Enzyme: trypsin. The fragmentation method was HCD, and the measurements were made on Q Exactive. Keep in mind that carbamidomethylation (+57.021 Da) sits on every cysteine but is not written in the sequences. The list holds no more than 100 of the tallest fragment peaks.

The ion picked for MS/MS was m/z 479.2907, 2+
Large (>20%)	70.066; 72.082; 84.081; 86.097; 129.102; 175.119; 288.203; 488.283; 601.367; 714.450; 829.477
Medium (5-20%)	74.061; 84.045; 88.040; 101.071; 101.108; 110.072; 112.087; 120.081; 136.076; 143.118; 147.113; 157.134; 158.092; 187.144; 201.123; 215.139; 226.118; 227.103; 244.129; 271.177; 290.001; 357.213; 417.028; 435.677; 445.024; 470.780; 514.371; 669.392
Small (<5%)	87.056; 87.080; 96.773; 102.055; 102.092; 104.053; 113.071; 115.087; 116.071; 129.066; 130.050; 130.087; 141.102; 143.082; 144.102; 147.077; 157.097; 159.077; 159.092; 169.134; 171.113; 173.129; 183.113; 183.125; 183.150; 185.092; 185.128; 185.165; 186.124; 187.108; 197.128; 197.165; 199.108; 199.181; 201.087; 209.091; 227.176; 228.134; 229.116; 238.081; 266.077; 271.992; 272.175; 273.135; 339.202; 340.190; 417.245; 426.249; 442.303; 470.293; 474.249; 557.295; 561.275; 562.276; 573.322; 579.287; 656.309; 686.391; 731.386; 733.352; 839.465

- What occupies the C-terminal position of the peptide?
  That is arginine (R).

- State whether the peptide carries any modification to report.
  No, none.

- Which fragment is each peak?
  y1+ +R = 175.119; y2+ +L = 288.203; y4+ +EA = 488.283; y5+ +L = 601.367; y6+ +L = 714.450; y7+ +D = 829.477; b2+ +KD = 244.129; b3+ +L = 357.213; b4+ +L = 470.293; y1-NH3+ = 158.092; y2-NH3+ = 271.177; b2-H2O+ = 226.118; b2-NH3+ = 227.103; b3-H2O+ = 339.202; b3-NH3+ = 340.190; a1+ = 101.108; a4+ = 442.303; precursor-NH3++ = 470.780; immonium E-H2O = 84.045; immonium K-NH3 = 84.081; immonium L/I = 86.097; immonium D = 88.040; immonium E = 102.055; immonium R-NH3 = 112.087

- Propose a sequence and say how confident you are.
  KDLLEALR [firm, 99%]